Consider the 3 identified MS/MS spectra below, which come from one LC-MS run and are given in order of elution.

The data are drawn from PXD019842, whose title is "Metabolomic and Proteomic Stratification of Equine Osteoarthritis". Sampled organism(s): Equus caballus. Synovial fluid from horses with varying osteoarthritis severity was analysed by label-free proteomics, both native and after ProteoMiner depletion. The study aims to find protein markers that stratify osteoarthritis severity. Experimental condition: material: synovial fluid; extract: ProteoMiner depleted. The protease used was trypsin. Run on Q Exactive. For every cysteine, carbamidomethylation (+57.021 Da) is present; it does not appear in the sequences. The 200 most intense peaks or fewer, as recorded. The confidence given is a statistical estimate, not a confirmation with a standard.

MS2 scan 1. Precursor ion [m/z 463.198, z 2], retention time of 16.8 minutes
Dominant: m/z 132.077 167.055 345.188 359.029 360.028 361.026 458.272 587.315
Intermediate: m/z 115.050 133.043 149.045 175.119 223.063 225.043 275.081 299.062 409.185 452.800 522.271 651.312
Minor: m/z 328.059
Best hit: NCELSM[+15.9949]R
Estimated probability: 90%
Other possibilities: n/a
Calculated mass: 924.3793 Da
Explained intensity: 31%
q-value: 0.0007
Protein match: Coagulation factor X (F10, F6TDH5)
Peak identities: 175.119 -> y1 | 409.185 -> y3 | 522.271 -> y4 | 651.312 -> y5 | 275.081 -> b2 | 345.188 -> y3-CH4SO | 458.272 -> y4-CH4SO | 587.315 -> y5-CH4SO | 133.043 -> imm. C(cam)

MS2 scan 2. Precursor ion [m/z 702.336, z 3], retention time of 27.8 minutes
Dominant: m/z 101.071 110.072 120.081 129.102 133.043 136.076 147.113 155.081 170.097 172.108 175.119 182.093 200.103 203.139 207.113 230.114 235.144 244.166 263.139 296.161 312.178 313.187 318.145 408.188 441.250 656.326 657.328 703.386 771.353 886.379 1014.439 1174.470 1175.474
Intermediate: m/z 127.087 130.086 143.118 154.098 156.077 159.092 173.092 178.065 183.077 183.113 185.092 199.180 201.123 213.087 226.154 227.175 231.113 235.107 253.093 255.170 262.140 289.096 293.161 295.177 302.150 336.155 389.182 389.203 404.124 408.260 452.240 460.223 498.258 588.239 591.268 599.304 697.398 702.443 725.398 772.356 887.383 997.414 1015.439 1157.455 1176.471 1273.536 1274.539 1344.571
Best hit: QALLSFTAVCQDDGTWHR
Estimated probability: 99%
Other possibilities: n/a
Calculated mass: 2103.9796 Da
Explained intensity: 59%
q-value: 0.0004
Protein match: Complement C1r subcomponent (C1R, F6Z5L1)
Peak identities: 175.119 -> y1 | 312.178 -> y2 | 498.258 -> y3 | 599.304 -> y4 | 656.326 -> y5 | 771.353 -> y6 | 886.379 -> y7 | 1014.439 -> y8 | 1174.470 -> y9 | 1273.536 -> y10 | 1344.571 -> y11 | 200.103 -> b2 | 313.187 -> b3 | 997.414 -> y8-NH3 | 182.093 -> b2-H2O | 183.077 -> b2-NH3 | 295.177 -> b3-H2O | 296.161 -> b3-NH3 | 408.260 -> b4-H2O | 101.071 -> a1 | 172.108 -> a2 | 155.081 -> internal-TA-H2O | 173.092 -> internal-TA | 183.113 -> internal-LS-H2O | 199.180 -> internal-LL-CO | 201.123 -> internal-LS | 207.113 -> internal-SF-CO | 227.175 -> internal-LL | 235.107 -> internal-SF | 289.096 -> internal-CQ | 318.145 -> internal-SFT-H2O | 336.155 -> internal-SFT | 404.124 -> internal-CQD | 110.072 -> imm. H | 120.081 -> imm. F | 133.043 -> imm. C(cam) | 159.092 -> imm. W | 657.328 -> y5 iso1 | 772.356 -> y6 iso1 | 887.383 -> y7 iso1 | 1015.439 -> y8 iso1 | 1175.474 -> y9 iso1 | 1176.471 -> y9 iso2 | 1274.539 -> y10 iso1

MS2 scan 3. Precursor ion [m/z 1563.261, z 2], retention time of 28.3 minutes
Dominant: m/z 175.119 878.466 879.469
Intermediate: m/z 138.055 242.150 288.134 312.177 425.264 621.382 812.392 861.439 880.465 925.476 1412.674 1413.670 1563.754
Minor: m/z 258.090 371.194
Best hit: LQETATWLLSQQQADGSFQDPCPVIHR
Estimated probability: 90%
Other possibilities: n/a
Calculated mass: 3124.5036 Da
Explained intensity: 94%
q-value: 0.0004
Protein match: C4a anaphylatoxin (LOC100059239, A0A9L0R7H5)
Peak identities: 175.119 -> y1 | 312.177 -> y2 | 425.264 -> y3 | 621.382 -> y5 | 878.466 -> y7 | 1412.674 -> y12 | 242.150 -> b2 | 371.194 -> b3 | 861.439 -> y7-NH3 | 812.392 -> b7-H2O | 925.476 -> b8-H2O | 258.090 -> internal-PC | 288.134 -> internal-TW | 879.469 -> y7 iso1 | 880.465 -> y7 iso2 | 1413.670 -> y12 iso1